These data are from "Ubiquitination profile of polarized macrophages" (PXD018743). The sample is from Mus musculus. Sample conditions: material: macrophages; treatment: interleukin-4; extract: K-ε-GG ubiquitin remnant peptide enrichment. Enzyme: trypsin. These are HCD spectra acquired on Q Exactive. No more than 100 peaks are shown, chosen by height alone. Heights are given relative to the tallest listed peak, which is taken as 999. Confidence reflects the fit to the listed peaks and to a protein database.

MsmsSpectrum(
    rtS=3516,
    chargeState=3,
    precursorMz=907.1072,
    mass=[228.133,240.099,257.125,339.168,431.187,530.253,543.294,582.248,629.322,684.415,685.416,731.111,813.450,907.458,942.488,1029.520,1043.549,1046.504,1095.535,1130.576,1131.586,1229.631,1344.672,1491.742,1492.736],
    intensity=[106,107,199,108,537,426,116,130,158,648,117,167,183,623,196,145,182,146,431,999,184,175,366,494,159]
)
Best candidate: SSQQVVEQDNLFDVSTEEGPIK(+114.04)R
Estimated confidence: almost certain, 99%
Chemical formula: C114H183N33O44; Calculated monoisotopic mass: 2718.3097 Da; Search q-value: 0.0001; Protein match: Protein RRP5 homolog (Pdcd11, Q6NS46); Location: 22-44; Measured neutral mass: 2718.300 Da
What each peak is: 684.42 [y5] | 813.45 [y6] | 942.49 [y7] | 1043.55 [y8] | 1130.58 [y9] | 1229.63 [y10] | 1344.67 [y11] | 1491.74 [y12] | 1095.54 [y18(2+)] | 431.19 [b4] | 530.25 [b5] | 629.32 [b6] | 228.13 [int(QV)] | 257.13 [int(QQ)] | 685.42 [y5 M+1] | 1131.59 [y9 M+1] | 1492.74 [y12 M+1]